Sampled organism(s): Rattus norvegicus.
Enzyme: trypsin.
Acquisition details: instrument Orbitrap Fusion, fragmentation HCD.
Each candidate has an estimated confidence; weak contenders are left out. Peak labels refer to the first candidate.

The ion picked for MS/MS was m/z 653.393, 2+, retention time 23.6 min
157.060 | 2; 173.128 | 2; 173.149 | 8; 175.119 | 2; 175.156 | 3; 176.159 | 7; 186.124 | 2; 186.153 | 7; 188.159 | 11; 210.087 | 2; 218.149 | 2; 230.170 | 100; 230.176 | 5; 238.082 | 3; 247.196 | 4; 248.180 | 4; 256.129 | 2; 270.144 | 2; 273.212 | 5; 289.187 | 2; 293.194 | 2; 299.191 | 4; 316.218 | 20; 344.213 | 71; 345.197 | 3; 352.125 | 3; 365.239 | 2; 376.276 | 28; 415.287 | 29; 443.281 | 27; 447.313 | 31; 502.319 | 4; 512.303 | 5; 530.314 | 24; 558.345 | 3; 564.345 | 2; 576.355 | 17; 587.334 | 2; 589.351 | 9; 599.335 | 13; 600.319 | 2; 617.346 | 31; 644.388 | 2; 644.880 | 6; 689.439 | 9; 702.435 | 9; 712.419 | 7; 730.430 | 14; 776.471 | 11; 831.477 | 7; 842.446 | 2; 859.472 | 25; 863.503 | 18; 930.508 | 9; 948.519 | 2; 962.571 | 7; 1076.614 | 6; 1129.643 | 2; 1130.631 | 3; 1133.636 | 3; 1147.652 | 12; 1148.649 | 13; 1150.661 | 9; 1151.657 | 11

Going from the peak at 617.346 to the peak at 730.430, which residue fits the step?
The peaks are 113.084 apart, matching leucine or isoleucine (L/I) with residue mass 113.084.

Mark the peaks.
y1 +K(tmt) = 376.28, y2 +A = 447.31, y3 +E = 576.36, y4 +L = 689.44, y5 +S = 776.47, y6 +S = 863.50, y7 +V = 962.57, b1 +(tmt)-N = 344.21, b2 +V = 443.28, b3 +S = 530.31, b4 +S = 617.35, b5 +L = 730.43, b6 +E = 859.47, b7 +A = 930.51, y3-H2O = 558.35, b3-H2O = 512.30, b4-H2O = 599.34, b4-NH3 = 600.32, b5-H2O = 712.42, b6-NH3 = 842.45, a1 = 316.22, a2 = 415.29, a3 = 502.32, a4 = 589.35, a5 = 702.44, a6 = 831.48, parent-H2O++ = 644.39, parent-NH3++ = 644.88, tag ion = 230.17

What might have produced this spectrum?
#1 (tmt)-NVSSLEAK(tmt)	firm, 99%

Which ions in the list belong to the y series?
y1, y2, y3, y4, y5, y6 and y7.

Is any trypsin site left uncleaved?
The peptide contains none.

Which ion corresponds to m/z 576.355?
m/z 576.355 represents y3, namely the last 3 residues (EAK), charge 1+.